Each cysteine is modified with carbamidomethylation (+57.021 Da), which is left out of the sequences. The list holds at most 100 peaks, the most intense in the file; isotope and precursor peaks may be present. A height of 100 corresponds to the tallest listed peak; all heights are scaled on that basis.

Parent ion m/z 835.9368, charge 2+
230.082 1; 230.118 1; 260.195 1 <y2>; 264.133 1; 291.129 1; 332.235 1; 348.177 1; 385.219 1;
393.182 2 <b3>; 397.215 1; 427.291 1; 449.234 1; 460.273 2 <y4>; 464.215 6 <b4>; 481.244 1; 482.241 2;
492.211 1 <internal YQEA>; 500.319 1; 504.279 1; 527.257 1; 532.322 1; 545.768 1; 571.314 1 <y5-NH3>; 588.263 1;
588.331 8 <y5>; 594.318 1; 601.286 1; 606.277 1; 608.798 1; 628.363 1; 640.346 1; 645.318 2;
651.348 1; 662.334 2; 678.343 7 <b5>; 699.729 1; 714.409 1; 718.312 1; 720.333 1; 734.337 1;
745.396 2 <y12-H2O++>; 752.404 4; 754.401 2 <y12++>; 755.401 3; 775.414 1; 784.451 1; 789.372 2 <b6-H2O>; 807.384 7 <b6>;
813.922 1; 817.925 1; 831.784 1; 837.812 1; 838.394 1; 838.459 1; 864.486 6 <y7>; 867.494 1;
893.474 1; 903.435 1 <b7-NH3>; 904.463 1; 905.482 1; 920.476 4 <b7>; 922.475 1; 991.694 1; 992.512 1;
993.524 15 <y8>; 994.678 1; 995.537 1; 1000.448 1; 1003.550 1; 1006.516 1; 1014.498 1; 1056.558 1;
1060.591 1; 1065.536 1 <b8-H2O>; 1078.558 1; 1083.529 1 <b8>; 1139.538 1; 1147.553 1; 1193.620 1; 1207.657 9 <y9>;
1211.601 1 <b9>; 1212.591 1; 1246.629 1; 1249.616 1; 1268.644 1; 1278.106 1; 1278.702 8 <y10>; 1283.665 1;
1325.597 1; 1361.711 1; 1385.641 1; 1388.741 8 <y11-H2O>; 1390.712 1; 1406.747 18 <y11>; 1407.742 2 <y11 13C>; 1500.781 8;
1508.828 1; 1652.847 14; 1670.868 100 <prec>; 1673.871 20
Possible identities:
#1 YTQAK[hydroxyisobutyryl]EIYQEALK [0.90]
Modifications: hydroxyisobutyrylation on K5
Chemical formula: C76H119N17O25
Precursor mass error: +1.6 ppm
Bond coverage: 10 of 12
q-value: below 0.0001
From protein: Tetratricopeptide repeat protein 19, mitochondrial (Ttc19, Q8CC21)
Observed mass: 1669.859 Da

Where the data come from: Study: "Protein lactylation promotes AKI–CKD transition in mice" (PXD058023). The sample was prepared from Mus musculus. Sample conditions: material: kidney. Digested with trypsin. MS used: timsTOF Pro. Charge deconvolution was applied to those fragments whose charge was readable.